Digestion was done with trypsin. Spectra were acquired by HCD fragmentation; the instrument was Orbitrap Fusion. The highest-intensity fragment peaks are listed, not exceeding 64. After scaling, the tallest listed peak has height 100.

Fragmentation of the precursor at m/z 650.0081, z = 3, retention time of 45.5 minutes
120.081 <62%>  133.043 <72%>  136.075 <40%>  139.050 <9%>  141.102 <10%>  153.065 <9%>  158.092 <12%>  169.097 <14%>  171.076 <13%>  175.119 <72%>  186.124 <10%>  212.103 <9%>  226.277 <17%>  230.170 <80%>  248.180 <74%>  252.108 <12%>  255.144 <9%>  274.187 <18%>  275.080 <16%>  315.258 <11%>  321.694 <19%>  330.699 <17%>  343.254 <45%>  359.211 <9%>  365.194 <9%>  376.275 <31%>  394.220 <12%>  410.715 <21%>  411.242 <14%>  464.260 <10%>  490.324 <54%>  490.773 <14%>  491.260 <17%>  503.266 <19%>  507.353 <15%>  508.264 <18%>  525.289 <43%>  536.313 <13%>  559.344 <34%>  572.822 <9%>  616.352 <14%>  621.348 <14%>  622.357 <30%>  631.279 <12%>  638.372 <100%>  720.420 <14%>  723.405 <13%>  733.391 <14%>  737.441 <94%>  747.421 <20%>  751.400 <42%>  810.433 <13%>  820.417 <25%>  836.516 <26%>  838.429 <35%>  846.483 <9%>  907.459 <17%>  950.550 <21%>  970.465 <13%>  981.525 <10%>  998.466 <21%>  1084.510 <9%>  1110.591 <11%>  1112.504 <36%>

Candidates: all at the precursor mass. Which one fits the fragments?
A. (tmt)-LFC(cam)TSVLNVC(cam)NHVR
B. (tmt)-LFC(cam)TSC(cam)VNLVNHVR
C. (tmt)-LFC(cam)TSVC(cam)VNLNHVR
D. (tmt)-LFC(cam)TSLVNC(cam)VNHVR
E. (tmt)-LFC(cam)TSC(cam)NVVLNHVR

Option E, (tmt)-LFC(cam)TSC(cam)NVVLNHVR. Looking at matched b and y ions, we get 9 for A, 12 for B, 10 for C, 9 for D and 15 for E.

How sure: 99%
Ion assignments: Imm-F (120.081), Imm-C(cam) (133.043), y(1)-NH3 (158.092), y(1) (175.119), tag ion (230.170), NH internal (252.108), y(2) (274.187), C(cam)N internal (275.080), a(1) (315.258), b(1) (343.254), LNH internal (365.194), y(3)-NH3 (394.220), y(3) (411.242), VLNH internal (464.260), b(2) (490.324), y(4)-NH3 (508.264), y(4) (525.289), y(5)-NH3 (621.348), a(3) (622.357), y(5) (638.372), y(6)-NH3 (720.420), a(4) (723.405), b(4)-H2O (733.391), y(6) (737.441), b(4) (751.400), a(5) (810.433), b(5)-H2O (820.417), y(7) (836.516), b(5) (838.429), y(8) (950.550), a(6) (970.465), b(6) (998.466), a(7) (1084.510), y(9) (1110.591), b(7) (1112.504)